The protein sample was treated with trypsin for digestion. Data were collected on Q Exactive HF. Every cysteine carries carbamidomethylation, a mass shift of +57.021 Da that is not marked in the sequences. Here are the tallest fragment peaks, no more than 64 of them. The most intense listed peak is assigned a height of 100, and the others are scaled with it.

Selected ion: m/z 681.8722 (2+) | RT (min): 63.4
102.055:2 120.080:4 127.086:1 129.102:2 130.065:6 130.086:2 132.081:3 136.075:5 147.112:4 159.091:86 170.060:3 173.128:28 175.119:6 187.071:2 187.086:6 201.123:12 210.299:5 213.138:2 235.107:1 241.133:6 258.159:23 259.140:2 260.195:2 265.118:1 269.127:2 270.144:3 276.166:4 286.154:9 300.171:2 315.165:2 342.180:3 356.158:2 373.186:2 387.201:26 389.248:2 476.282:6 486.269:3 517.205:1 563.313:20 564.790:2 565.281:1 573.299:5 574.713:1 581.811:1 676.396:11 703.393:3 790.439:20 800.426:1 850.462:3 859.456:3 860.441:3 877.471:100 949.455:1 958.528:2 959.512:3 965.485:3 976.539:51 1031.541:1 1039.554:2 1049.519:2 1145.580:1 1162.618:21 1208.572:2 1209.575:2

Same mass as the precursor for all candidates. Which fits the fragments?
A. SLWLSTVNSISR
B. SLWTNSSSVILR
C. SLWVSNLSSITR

Answer: C
Matches (b and y ions) = 6 for A, 6 for B and 16 for C.

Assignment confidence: 0.99
Peaks accounted for:
Imm-W	159.091
a2	173.128
y1	175.119
b2	201.123
int. WV-CO	258.159
y2-NH3	259.140
y2	276.166
int. WV	286.154
int. LW	300.171
int. SNL	315.165
int. WVS	373.186
b3	387.201
y3	389.248
y4	476.282
b4	486.269
y5	563.313
b5	573.299
y10^2	581.811
y6	676.396
y7	790.439
b7	800.426
y8-H2O	859.456
y8-NH3	860.441
y8	877.471
y9-H2O	958.528
y9-NH3	959.512
y9	976.539
y10	1162.618